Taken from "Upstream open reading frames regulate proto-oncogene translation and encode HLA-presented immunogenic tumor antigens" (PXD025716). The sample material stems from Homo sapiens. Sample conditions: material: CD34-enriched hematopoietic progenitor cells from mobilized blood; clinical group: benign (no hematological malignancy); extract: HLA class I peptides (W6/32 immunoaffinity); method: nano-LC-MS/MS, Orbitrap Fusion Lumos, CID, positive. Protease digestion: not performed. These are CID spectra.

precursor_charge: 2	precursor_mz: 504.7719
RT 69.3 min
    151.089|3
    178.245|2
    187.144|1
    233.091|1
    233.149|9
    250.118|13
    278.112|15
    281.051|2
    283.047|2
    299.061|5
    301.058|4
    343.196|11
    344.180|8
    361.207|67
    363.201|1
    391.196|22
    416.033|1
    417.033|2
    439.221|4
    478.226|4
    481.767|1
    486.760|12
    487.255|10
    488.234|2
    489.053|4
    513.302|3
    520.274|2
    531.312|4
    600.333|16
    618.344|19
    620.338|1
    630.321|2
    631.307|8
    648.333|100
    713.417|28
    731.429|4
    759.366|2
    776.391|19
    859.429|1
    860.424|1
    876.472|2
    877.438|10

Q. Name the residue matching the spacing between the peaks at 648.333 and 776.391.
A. Between the peaks lies a gap of 128.058, matching glutamine (Q), for which the residue mass is 128.059.

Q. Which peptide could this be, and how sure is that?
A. NYISGIQTI (secure)

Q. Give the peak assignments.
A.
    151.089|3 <n/a>
    178.245|2 <n/a>
    187.144|1 <n/a>
    233.091|1 <n/a>
    233.149|9 <y2>
    250.118|13 <a2>
    278.112|15 <b2>
    281.051|2 <n/a>
    283.047|2 <n/a>
    299.061|5 <n/a>
    301.058|4 <n/a>
    343.196|11 <y3-H2O>
    344.180|8 <y3-NH3>
    361.207|67 <y3>
    363.201|1 <a3>
    391.196|22 <b3>
    416.033|1 <n/a>
    417.033|2 <n/a>
    439.221|4 <n/a>
    478.226|4 <b4>
    481.767|1 <n/a>
    486.760|12 <n/a>
    487.255|10 <n/a>
    488.234|2 <n/a>
    489.053|4 <n/a>
    513.302|3 <y5-H2O>
    520.274|2 <n/a>
    531.312|4 <y5>
    600.333|16 <y6-H2O>
    618.344|19 <y6>
    620.338|1 <a6>
    630.321|2 <b6-H2O>
    631.307|8 <b6-NH3>
    648.333|100 <b6>
    713.417|28 <y7-H2O>
    731.429|4 <y7>
    759.366|2 <b7-NH3>
    776.391|19 <b7>
    859.429|1 <b8-H2O>
    860.424|1 <n/a>
    876.472|2 <y8-H2O>
    877.438|10 <b8>

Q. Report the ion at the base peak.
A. The signal at m/z 648.333 is annotated b6: the first 6 residues (NYISGI), charge 1+.

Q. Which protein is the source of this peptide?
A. Splicing factor 3B subunit 3 (SF3B3, Q15393), residues 988 to 996.

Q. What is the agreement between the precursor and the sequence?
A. From the calculated m/z, 504.7717, an error of +0.5 ppm follows.